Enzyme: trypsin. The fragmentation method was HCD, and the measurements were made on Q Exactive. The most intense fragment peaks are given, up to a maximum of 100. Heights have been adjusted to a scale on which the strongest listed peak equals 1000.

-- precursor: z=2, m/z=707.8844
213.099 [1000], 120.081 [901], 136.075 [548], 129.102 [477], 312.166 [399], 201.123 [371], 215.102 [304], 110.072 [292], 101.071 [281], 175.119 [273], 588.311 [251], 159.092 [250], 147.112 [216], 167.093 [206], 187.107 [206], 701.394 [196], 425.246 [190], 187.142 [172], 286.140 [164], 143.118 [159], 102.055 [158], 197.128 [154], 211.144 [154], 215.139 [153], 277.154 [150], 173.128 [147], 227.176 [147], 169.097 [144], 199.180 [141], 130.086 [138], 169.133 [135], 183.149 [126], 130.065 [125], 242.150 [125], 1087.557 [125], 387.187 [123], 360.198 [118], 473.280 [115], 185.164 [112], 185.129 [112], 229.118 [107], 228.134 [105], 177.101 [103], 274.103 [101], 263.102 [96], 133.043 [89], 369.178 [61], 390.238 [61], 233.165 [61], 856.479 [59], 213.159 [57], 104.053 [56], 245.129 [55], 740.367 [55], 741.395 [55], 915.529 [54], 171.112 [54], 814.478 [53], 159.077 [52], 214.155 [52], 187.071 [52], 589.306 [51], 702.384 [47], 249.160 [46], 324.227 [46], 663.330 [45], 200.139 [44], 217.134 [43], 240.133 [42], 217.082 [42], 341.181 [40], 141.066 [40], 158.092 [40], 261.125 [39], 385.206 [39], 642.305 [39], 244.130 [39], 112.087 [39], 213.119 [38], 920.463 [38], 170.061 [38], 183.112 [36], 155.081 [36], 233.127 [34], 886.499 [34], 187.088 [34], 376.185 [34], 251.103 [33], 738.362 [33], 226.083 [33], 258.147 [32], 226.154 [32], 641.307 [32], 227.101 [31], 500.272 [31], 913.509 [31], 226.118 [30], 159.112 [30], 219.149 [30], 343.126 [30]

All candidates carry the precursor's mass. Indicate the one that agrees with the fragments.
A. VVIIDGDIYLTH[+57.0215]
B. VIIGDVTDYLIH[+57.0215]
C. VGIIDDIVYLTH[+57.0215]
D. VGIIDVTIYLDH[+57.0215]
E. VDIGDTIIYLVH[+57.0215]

Answer: E
The b and y ions that match come to 1 for A, 2 for B, 1 for C, 1 for D and 10 for E.

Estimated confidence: very likely, 90%
Annotation: y1 at 213.099 | imm. Y at 136.075 | y2 at 312.166 | b2 at 215.102 | imm. H at 110.072 | y4 at 588.311 | a2 at 187.107 | y5 at 701.394 | y3 at 425.246 | int. DIG at 286.140 | y9 at 1087.557 | int. IGDT at 387.187 | int. GDT at 274.103 | int. IIY at 390.238 | y7 at 915.529 | y6 at 814.478 | b4 at 385.206